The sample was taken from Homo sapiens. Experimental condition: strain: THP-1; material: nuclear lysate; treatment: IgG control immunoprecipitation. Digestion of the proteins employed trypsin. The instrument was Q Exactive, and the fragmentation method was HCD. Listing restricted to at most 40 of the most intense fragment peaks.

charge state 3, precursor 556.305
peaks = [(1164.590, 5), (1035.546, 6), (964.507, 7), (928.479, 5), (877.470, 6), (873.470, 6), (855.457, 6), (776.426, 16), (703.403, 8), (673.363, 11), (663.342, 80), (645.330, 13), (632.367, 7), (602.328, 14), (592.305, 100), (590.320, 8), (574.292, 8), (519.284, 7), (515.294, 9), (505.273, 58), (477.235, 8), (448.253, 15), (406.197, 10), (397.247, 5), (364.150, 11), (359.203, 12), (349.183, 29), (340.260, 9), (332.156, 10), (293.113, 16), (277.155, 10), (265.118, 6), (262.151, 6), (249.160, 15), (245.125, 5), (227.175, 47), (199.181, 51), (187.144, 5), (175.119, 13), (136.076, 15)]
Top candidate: none found